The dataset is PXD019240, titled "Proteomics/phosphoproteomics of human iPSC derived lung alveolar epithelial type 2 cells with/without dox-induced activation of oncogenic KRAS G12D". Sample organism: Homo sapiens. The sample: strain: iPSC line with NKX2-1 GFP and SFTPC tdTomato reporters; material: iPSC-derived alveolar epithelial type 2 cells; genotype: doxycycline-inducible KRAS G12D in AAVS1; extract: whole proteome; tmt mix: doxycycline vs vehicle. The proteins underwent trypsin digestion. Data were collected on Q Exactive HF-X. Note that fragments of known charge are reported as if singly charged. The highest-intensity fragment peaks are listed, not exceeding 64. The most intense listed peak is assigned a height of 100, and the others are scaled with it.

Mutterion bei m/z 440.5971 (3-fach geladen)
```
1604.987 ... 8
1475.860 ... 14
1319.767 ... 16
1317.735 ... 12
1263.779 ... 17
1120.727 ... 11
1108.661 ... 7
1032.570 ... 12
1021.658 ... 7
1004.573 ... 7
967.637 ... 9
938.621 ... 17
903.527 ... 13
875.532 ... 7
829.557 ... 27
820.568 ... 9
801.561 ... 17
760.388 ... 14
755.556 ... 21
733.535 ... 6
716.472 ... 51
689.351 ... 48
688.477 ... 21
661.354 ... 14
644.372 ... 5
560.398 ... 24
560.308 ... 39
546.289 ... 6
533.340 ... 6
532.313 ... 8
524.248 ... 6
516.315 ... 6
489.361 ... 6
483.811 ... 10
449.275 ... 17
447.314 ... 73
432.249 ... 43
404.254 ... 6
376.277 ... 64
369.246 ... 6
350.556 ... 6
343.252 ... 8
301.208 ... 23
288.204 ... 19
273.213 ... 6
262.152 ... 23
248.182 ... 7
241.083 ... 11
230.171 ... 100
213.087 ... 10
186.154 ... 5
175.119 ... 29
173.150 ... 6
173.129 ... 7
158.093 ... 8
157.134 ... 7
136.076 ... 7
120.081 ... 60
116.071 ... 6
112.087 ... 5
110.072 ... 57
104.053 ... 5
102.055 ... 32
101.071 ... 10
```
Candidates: {"(+229.16)-AMQEALAK(+229.16)": "99%"}
Modified residues: a TMT 6/10/11-plex tag on the N-terminus and a TMT 6/10/11-plex tag on K8
Calculated mass: 1318.7685 Da
Mass error: +0.8 ppm
Matched intensity: 44%
Backbone bonds with an ion: 7 of 7
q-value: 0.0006
From protein: Eukaryotic translation initiation factor 5B (EIF5B, O60841)
Position in protein: 343-350
Protein's organism: Homo sapiens
Residues whose order the peaks leave open: none
Peak annotations: {"376.277": "y1", "447.314": "y2", "560.398": "y3", "301.208": "b1", "432.249": "b2", "560.308": "b3", "689.351": "b4", "760.388": "b5", "273.213": "a1", "404.254": "a2", "532.313": "a3", "661.354": "a4", "101.071": "imm. Q", "102.055": "imm. E", "104.053": "imm. M", "230.171": "whole tag"}